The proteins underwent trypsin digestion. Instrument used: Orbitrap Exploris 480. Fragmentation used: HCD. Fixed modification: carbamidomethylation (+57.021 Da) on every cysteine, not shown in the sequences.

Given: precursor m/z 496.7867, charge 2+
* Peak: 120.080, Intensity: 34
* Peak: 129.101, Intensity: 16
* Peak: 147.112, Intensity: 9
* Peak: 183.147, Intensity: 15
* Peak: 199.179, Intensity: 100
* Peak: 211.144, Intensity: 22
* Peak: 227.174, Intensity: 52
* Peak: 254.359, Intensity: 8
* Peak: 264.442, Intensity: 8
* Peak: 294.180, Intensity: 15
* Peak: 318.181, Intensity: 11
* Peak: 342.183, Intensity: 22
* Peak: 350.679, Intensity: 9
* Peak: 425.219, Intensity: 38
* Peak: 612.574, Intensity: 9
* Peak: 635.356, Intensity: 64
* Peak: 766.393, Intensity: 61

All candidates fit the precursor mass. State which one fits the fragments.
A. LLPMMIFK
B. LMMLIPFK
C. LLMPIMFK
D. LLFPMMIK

Result: C, LLMPIMFK. b and y ions with a match: 4 for A, 2 for B, 7 for C and 3 for D.

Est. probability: 99%
Annotation: 147.112 y1 | 294.180 y2 | 425.219 y3 | 635.356 y5 | 318.181 y5++ | 766.393 y6 | 227.174 b2 | 129.101 y1-H2O | 199.179 a2 | 183.147 int(PI-CO) | 211.144 int(PI) | 342.183 int(LMP) | 120.080 imm F